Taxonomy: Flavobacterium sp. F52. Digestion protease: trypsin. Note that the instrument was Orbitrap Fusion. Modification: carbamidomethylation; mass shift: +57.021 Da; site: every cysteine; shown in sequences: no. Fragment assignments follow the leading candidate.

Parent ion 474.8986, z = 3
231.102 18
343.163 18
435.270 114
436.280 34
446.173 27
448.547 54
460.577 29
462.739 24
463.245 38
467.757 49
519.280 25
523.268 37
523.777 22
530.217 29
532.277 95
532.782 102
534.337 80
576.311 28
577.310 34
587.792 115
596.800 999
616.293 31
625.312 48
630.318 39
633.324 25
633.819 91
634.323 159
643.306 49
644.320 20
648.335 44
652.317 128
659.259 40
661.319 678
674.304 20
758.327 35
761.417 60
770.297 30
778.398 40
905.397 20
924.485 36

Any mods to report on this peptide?
No reportable modification.

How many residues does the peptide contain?
A total of 11 residues.

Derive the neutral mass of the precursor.
That works out to 1421.674 Da: (m/z − 1.00728) × 3.

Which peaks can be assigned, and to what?
435.27 y3, 467.76 y7^2, 523.27 y8-H2O^2, 530.22 internal-EERD, 532.28 y8^2, 532.78 y8^2 M+1, 534.34 y4, 587.79 y9-H2O^2, 596.80 y9^2, 652.32 y10-H2O^2, 661.32 y10^2, 778.40 y6

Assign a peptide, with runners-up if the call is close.
TEEERDEVFIR, probability 99%

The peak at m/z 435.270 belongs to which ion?
At m/z 435.270: y3, corresponding to the last 3 residues (FIR), charge 1+.

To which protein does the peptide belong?
ATPase components of ABC transporters with duplicated ATPase domains (SAMN02927916_2555, A0ABY0LSH1, Flavobacterium anhuiense), residues 409 to 419 (not unique: other genes encoding it, 2).

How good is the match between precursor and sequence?
Compared with the calculated m/z (474.9002), the error amounts to -3.3 ppm.